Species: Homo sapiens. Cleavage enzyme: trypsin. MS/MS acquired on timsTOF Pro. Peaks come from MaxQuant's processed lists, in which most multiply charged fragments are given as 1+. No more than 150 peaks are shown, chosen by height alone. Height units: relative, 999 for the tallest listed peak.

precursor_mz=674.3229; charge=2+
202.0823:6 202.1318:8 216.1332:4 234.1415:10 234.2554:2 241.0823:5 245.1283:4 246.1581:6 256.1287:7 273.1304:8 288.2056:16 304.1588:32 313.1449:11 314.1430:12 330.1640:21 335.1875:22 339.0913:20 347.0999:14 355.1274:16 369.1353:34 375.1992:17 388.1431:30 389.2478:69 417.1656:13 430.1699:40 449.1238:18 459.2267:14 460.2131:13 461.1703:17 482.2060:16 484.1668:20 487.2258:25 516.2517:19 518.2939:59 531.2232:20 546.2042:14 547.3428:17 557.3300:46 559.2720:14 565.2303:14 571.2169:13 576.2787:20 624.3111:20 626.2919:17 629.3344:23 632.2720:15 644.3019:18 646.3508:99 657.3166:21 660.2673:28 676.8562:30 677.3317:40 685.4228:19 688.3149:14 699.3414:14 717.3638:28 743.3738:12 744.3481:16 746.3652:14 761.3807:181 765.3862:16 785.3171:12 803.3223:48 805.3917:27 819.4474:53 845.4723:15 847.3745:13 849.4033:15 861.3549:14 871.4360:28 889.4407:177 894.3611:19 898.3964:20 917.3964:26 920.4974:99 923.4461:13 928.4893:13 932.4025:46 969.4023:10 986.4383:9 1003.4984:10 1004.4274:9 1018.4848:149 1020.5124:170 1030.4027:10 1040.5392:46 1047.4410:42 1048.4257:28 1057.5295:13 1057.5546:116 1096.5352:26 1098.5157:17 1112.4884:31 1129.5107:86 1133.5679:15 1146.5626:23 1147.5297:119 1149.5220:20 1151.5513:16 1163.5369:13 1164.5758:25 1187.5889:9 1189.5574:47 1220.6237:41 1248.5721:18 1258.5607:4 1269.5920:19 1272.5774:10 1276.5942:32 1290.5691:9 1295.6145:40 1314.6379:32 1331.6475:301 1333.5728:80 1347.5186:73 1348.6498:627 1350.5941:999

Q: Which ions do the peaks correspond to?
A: y2+ at 288.2056, y3+ at 389.2478, y4+ at 518.2939, y5+ at 646.3508, y6+ at 761.3807, y7+ at 889.4407, y8+ at 1018.4848, y9+ at 1147.5297, b3+ at 330.1640, y5-NH3+ at 629.3344, y6-H2O+ at 743.3738, y6-NH3+ at 744.3481, y7-H2O+ at 871.4360, y9-H2O+ at 1129.5107

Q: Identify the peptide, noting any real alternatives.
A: SLEEQDQETLR (prob. 0.99)

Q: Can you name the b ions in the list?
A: b3.